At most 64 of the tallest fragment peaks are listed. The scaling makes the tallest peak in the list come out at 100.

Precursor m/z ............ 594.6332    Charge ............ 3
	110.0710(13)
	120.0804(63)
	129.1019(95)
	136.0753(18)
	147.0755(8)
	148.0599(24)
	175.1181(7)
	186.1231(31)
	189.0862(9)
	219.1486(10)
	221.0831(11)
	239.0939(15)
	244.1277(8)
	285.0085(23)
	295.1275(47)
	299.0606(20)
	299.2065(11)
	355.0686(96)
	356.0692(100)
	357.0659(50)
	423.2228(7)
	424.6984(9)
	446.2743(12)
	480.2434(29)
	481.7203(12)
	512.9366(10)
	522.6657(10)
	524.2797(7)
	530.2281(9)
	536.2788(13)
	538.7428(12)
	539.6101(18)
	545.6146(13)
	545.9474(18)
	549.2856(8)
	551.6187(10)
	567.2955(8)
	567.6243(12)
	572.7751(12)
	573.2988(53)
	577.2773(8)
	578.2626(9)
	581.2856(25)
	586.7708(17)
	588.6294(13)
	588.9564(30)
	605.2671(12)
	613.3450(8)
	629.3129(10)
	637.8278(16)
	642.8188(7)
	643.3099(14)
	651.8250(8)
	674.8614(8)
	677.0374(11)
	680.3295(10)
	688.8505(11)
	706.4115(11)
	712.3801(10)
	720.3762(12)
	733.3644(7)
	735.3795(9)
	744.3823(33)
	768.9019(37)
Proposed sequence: ERAM(+15.99)TKDNNLLGKFE
Confidence: confident
Modified residues: oxidation on M4
Elemental formula: C75H124N22O26S
Matched intensity: 37%
Protein: Heat shock cognate 71 kDa protein (HSPA8, P11142)
Neutral mass: 1780.878 Da
Ion assignments: 120.08 = immonium F; 148.06 = y1; 295.13 = y2; 299.21 = internal LGK; 423.22 = y3; 424.70 = b7 2+; 446.27 = internal LGKF; 480.24 = y4; 481.72 = b8 2+; 530.23 = b9-NH3 2+; 538.74 = b9 2+; 551.62 = y14 3+; 573.30 = precursor-CH4SO 3+; 577.28 = a5; 586.77 = b10-NH3 2+; 588.63 = precursor-H2O 3+; 588.96 = precursor-NH3 3+; 605.27 = b5; 642.82 = b11-H2O 2+; 643.31 = b11-NH3 2+; 651.83 = b11 2+; 680.33 = b12 2+; 706.41 = y6; 733.36 = b6; 735.38 = b13-H2O 2+; 744.38 = b13 2+

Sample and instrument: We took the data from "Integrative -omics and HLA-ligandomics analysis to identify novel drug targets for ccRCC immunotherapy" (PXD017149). Source species: Homo sapiens. Sample conditions: material: tumor tissue; clinical group: clear cell renal cell carcinoma; extract: HLA class II peptides (Tü39 and L243 immunoprecipitation). Enzyme: none (no digestion step). The fragmentation method was HCD, and the measurements were made on LTQ Orbitrap.